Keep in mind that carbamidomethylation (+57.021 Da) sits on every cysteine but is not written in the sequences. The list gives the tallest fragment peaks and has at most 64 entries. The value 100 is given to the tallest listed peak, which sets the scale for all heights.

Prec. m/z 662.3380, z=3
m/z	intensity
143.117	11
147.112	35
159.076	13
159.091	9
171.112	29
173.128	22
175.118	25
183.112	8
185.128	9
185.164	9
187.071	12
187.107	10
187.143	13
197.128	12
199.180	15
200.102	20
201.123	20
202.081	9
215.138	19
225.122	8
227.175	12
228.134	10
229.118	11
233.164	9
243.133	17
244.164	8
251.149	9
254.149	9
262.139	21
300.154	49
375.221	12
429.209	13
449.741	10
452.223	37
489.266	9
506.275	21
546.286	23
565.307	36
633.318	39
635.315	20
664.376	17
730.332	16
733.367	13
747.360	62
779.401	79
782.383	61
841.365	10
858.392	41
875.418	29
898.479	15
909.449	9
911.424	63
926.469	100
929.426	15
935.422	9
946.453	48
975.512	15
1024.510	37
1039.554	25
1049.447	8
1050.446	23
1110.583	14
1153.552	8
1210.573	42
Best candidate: NSLHIVDFLAQNSGNLDK
Match probability: 99%
Mods: none
Formula: C86H137N25O29
Precursor error: -4.6 ppm
Intensity explained: 56%
Bond coverage: 15 of 17
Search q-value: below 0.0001
Protein match: ArfGAP with SH3 domain, ankyrin repeat and PH domain 2b (asap2b, A0A671VZ50)
Position in protein: 599-616
Taxon: Sparus aurata
Ion assignments:
y1: 147.112
SL-CO internal: 173.128
SL-H2O internal: 183.112
LA internal: 185.128
AQ internal: 200.102
SL internal: 201.123
b2: 202.081
NL internal: 228.134
LD internal: 229.118
LH internal: 251.149
y2: 262.139
y3: 375.221
y8-H2O 2+: 429.209
b4: 452.223
y4: 489.266
y5: 546.286
b5: 565.307
y6: 633.318
b6: 664.376
y7-NH3: 730.332
y7: 747.360
b7: 779.401
y8-NH3: 858.392
y8: 875.418
a8: 898.479
b8-NH3: 909.449
b8: 926.469
y9-NH3: 929.426
y9: 946.453
b9: 1039.554
b10: 1110.583

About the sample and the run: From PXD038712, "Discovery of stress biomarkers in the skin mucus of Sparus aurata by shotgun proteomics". Taxonomy: Sparus aurata. Experimental condition: material: skin mucus; treatment: hypoxia. The protease used was trypsin. Data were collected on Q Exactive.